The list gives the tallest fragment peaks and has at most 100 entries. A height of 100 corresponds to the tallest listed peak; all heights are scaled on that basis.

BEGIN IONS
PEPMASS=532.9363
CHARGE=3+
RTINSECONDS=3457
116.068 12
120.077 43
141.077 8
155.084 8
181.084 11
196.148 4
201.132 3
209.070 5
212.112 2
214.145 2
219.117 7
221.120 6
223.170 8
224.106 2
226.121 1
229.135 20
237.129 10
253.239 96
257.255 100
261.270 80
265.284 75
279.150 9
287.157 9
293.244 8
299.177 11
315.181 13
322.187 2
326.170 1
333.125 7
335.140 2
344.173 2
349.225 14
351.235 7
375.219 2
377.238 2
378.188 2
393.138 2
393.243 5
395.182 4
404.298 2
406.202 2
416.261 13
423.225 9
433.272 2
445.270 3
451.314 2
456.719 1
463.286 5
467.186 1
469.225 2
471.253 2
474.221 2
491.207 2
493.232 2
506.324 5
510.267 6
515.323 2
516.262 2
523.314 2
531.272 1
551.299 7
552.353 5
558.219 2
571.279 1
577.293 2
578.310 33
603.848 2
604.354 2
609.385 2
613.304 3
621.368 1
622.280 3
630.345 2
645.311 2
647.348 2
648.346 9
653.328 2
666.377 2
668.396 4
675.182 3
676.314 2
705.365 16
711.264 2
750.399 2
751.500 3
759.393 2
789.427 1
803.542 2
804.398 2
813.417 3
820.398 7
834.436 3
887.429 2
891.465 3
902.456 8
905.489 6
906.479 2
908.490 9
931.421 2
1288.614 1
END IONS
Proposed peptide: [TMTpro]-ASDAQDGPQTFR
Chance of being right: 90%
Elemental formula: C61[13C]7H106N18[15N]2O24; Mass error: +0.4 ppm; Explained intensity: 11%; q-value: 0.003; Protein match: Vacuolar ATPase assembly protein VMA22 (Ccdc115, G3HXE0); Taxon: Cricetulus griseus; Precursor neutral mass: 1595.787 Da; Stretches of unproven order: A1-S2, A4-Q5, Q9-T10, F11-R12
Annotated peaks: 322.187 -> y2 | 406.202 -> y3-NH3 | 445.270 -> b2-H2O | 463.286 -> b2 | 551.299 -> y4 | 578.310 -> b3 | 630.345 -> y5-H2O | 648.346 -> y5 | 705.365 -> y6 | 759.393 -> b5-H2O | 820.398 -> y7 | 931.421 -> y8-NH3

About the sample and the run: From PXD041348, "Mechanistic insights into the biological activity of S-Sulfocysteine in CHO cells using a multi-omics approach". Sample from Cricetulus griseus. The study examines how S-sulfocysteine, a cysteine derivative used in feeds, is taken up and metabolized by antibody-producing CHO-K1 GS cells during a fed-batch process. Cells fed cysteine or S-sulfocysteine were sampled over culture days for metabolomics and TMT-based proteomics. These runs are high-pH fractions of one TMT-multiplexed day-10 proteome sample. Recorded for this sample: run type: fraction series; strain: CHO-K1 GS; material: cells; extract: tryptic peptides, high pH reversed-phase fraction; fraction: fraction 1. Proteins were subjected to digestion with trypsin. Instrument | timsTOF Pro.